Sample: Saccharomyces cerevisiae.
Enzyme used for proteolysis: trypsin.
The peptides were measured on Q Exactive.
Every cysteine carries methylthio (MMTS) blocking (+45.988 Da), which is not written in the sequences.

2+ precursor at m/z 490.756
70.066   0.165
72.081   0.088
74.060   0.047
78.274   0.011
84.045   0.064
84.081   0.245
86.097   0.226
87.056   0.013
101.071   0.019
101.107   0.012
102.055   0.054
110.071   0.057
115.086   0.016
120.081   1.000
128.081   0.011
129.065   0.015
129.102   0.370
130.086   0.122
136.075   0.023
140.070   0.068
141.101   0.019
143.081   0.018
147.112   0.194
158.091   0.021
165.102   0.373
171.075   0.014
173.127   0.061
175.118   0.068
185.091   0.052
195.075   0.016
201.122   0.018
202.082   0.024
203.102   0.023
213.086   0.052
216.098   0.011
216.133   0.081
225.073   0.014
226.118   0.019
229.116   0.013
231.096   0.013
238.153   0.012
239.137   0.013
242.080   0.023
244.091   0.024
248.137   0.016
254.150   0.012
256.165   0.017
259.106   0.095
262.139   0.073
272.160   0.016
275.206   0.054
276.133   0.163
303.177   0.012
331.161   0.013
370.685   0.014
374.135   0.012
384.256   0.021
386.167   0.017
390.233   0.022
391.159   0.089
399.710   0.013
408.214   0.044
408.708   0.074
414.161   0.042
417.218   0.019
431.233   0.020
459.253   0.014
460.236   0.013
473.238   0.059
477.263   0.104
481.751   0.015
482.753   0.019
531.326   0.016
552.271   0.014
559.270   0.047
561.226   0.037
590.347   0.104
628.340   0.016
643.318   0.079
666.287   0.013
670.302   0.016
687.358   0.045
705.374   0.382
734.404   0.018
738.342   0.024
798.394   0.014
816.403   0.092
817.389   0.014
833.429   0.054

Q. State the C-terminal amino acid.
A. Lysine, K.

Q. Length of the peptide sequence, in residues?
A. 8 residues long.

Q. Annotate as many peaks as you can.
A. 147.112 [y1 +K] | 262.139 [y2 +D] | 390.233 [y3 +K] | 477.263 [y4 +S] | 239.137 [y4^2] | 590.347 [y5 +L] | 705.374 [y6 +D] | 833.429 [y7 +Q] | 417.218 [y7^2] | 276.133 [b2 +FQ] | 391.159 [b3 +D] | 129.102 [y1-H2O] | 130.086 [y1-NH3] | 459.253 [y4-H2O] | 460.236 [y4-NH3] | 687.358 [y6-H2O] | 408.214 [y7-H2O^2] | 408.708 [y7-NH3^2] | 259.106 [b2-NH3] | 374.135 [b3-NH3] | 248.137 [a2] | 481.751 [precursor-H2O^2] | 173.127 [int(LS-CO)] | 201.122 [int(LS)] | 216.098 [int(QD-CO)] | 216.133 [int(SK)] | 229.116 [int(DL)] | 244.091 [int(QD)] | 331.161 [int(SKD)] | 84.045 [imm(Q-NH3)] | 84.081 [imm(K-NH3)] | 86.097 [imm(L/I)] | 101.071 [imm(Q)] | 101.107 [imm(K)] | 120.081 [imm(F)]

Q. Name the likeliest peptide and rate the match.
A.
1. FQDLSKDK	99%

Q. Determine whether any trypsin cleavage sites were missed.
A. Yes: after K6 (1 in all).

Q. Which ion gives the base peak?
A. The signal at m/z 120.081 corresponds to imm(F), namely the immonium ion of phenylalanine.

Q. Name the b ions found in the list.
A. b2 and b3.

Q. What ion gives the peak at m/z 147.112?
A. m/z: 147.112 | Ion: y1 | Description: the last residue (K), charge 1+